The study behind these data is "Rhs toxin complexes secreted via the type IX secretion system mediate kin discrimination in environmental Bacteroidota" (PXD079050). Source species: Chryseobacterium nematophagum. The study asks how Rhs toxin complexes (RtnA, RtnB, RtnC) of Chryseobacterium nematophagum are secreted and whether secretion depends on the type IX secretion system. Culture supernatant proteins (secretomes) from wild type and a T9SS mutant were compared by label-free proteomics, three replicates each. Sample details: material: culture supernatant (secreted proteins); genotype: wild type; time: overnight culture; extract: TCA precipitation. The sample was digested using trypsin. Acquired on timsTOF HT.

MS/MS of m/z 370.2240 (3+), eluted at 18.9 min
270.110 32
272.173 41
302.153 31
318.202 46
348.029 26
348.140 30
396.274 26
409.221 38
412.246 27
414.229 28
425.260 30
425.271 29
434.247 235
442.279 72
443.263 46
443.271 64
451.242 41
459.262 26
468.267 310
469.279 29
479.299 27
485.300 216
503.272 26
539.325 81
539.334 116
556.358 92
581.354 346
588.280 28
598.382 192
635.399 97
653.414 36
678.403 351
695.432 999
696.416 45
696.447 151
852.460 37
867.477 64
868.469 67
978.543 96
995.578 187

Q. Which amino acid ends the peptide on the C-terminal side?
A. Arginine, i.e. R.

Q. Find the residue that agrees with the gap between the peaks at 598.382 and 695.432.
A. Gap: 97.050 | Match: proline (P) | Residue mass: 97.053

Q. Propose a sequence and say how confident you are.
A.
#1 LKGDPIGRPR (99%)

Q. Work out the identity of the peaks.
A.
272.173,y2
485.300,y4
598.382,y5
695.432,y6
867.477,y8
434.247,y8²⁺
995.578,y9
414.229,b4
468.267,y4-NH3
581.354,y5-NH3
678.403,y6-NH3
978.543,y9-NH3
459.262,b9-NH3²⁺
270.110,int. GDP

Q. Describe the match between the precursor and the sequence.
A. The calculated m/z is 370.2244, so the error is -1.0 ppm.

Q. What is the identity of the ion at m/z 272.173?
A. m/z 272.173 is y2: the last 2 residues (PR), charge 1+.

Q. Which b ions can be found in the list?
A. b4.

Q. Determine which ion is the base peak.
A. m/z 695.432 = y6; the last 6 residues (PIGRPR), charge 1+.